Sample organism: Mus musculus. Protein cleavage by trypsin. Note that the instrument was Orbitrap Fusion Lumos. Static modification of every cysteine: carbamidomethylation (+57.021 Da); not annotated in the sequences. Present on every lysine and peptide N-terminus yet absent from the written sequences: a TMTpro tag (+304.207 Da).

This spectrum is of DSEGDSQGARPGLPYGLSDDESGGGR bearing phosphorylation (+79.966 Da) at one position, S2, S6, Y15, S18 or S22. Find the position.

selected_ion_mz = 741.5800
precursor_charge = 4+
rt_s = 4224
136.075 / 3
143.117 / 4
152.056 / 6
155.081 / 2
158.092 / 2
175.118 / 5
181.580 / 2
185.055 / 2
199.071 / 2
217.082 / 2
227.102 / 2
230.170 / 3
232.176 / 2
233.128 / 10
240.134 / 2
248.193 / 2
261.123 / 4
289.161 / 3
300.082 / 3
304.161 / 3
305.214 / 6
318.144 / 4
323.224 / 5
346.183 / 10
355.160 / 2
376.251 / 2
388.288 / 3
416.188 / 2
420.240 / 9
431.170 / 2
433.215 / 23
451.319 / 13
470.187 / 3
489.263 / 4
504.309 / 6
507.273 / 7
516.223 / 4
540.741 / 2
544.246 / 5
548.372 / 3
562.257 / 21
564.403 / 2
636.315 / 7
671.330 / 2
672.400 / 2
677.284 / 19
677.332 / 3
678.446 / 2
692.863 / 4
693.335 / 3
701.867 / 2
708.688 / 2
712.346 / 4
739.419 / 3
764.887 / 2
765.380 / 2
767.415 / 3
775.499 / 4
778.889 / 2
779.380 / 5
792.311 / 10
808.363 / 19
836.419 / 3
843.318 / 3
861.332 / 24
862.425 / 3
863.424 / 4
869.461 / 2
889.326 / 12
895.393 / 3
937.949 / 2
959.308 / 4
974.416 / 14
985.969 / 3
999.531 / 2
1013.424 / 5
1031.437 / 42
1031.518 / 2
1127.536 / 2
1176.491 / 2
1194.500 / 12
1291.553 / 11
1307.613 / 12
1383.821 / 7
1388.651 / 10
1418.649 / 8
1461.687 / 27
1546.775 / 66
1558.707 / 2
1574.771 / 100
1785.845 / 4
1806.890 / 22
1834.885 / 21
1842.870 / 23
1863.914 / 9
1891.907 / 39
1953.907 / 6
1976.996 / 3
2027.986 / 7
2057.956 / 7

The peptide is DSEGDSQGARPGLPYGLS[Phospho]DDESGGGR, with the modification on S18. It is S18, and not Y15, that fits y9 at 959.308, b15 at 1834.885 and b16 at 1891.907. With the modification on S18 there is a fit to y5 at 433.215, y6 at 562.257 and y7 at 677.284; with it on S22 there is not. A modification at S18 accounts for b13 at 1574.771, b15 at 1834.885 and b16 at 1891.907, whereas one at S6 does not.

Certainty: secure
Peak annotations: 175.118 -> y1; 289.161 -> y3; 346.183 -> y4; 433.215 -> y5; 562.257 -> y6; 677.284 -> y7; 792.311 -> y8; 959.308 -> y9; 420.240 -> b1; 507.273 -> b2; 636.315 -> b3; 693.335 -> b4; 808.363 -> b5; 895.393 -> b6; 1307.613 -> b10; 1461.687 -> b12; 1574.771 -> b13; 836.419 -> b14²⁺; 1834.885 -> b15; 1891.907 -> b16; 158.092 -> y1-NH3; 416.188 -> y5-NH3; 544.246 -> y6-H2O; 861.332 -> y9-H3PO4; 431.170 -> y9-H3PO4²⁺; 974.416 -> y10-H3PO4; 1031.437 -> y11-H3PO4; 516.223 -> y11-H3PO4²⁺; 1194.500 -> y12-H3PO4; 1291.553 -> y13-H3PO4; 1558.707 -> y16-H3PO4; 1785.845 -> y18-H3PO4; 1842.870 -> y19-H3PO4; 985.969 -> y20-H3PO4²⁺; 2057.956 -> y21-H3PO4; 489.263 -> b2-H2O; 778.889 -> b13-H2O²⁺; 779.380 -> b13-NH3²⁺; 937.949 -> b16-NH3²⁺; 1546.775 -> a13; 1806.890 -> a15; 1863.914 -> a16; 155.081 -> int(PG); 199.071 -> int(SE-H2O); 217.082 -> int(SE); 233.128 -> int(PY-CO); 261.123 -> int(PY); 318.144 -> int(PYG); 136.075 -> Y immonium; 305.214 -> whole tag